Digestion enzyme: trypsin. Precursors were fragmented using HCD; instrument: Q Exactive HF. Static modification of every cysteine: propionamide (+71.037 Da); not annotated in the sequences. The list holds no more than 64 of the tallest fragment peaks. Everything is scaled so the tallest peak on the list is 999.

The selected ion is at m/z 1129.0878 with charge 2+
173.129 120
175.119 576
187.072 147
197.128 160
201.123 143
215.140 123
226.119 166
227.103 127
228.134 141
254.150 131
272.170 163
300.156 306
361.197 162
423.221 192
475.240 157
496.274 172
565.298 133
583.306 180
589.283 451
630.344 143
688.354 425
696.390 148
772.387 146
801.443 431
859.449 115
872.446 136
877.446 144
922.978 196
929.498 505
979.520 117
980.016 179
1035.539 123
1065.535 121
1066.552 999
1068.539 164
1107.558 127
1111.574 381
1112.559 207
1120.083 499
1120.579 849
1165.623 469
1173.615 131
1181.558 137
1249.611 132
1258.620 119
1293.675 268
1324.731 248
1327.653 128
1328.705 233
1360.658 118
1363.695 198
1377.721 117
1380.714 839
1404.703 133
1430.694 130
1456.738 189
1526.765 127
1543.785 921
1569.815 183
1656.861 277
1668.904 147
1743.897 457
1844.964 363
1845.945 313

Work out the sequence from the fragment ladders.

The neutral mass calculated from the precursor m/z 1129.0878 and charge 2+ is 2256.161 Da.

y series, C-terminal residue first, counted from water plus a proton (19.018):
y1 175.119: +156.101 = R
y2 361.197: +186.078 = W
y3 475.240: +114.043 = N
y4 589.283: +114.043 = N
y5 688.354: +99.071 = V
y6 801.443: +113.089 = L/I
y7 929.498: +128.055 = Q
y8 1066.552: +137.054 = H
y9 1165.623: +99.071 = V
y10 1293.675: +128.052 = Q
y11 1380.714: +87.039 = S
y12 1543.785: +163.071 = Y
y13 1656.861: +113.076 = L/I
y14 1743.897: +87.036 = S
y15 1844.964: +101.067 = T
Last y ion to MH+: 412.20 = a stretch of undetermined residues

The b-ion series, read from the N-terminus, with a start of 1.007 (one proton):
b(n) 187.072: +186.065 = a gap that fits W, or A + D, or E + G (order open)
b(n) 300.156: +113.084 = L/I
b(n) 1456.738: +1156.582 = a stretch of undetermined residues
b(n) 1569.815: +113.077 = L/I

Between the cleavages of b 300.156 and y 1844.964, by the precursor mass: 113.06 = L/I

Partial sequence: <gap 186.065>LLTSLYSQVHQLVNNWR. L = Leu or Ile.

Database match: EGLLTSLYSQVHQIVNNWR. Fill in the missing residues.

186.065: EG, 186.064 by calculation
Peptide mass: 2256.165 Da (calculated).

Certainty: 99%
Ion assignments: 173.129 int. SL-CO, 175.119 y1, 187.072 b2, 197.128 int. LT-H2O, 201.123 int. SL, 215.140 int. LT, 228.134 int. QV, 300.156 b3, 361.197 y2, 475.240 y3, 496.274 b5-H2O, 583.306 y9^2, 589.283 y4, 688.354 y5, 696.390 b7-H2O, 772.387 y12^2, 801.443 y6, 859.449 b8-H2O, 872.446 y14^2, 922.978 y15^2, 929.498 y7, 979.520 y16^2, 980.016 y16^2 M+1, 1066.552 y8, 1120.083 precursor-H2O^2, 1120.579 precursor-NH3^2, 1165.623 y9, 1173.615 b11-H2O, 1293.675 y10, 1328.705 b12, 1363.695 y11-NH3, 1380.714 y11, 1456.738 b13, 1526.765 y12-NH3, 1543.785 y12, 1569.815 b14, 1656.861 y13, 1668.904 b15, 1743.897 y14, 1844.964 y15